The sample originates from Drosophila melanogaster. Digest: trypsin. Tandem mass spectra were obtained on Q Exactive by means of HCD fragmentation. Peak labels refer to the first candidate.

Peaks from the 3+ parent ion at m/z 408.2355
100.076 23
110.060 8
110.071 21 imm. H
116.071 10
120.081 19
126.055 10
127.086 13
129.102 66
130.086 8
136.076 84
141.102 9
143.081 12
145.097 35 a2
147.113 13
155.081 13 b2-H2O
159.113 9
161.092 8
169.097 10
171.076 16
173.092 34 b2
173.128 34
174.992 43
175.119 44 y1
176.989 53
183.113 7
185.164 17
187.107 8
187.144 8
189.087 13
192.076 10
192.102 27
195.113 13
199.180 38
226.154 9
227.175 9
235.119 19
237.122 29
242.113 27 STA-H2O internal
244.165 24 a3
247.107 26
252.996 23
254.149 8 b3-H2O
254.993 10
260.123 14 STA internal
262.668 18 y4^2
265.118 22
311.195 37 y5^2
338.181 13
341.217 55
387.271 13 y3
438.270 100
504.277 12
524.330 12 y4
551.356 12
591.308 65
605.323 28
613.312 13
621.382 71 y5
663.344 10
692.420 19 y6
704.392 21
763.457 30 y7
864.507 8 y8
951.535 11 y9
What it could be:
#1 ATVSTAAPHIVR 99%
Modified residues: none | Precursor error: +1.4 ppm | Matched intensity: 29% | Bonds covered: 9 of 11 | Species: Drosophila melanogaster | Observed mass: 1221.685 Da | Order not fixed by the main ion series: A1-T2, I10-V11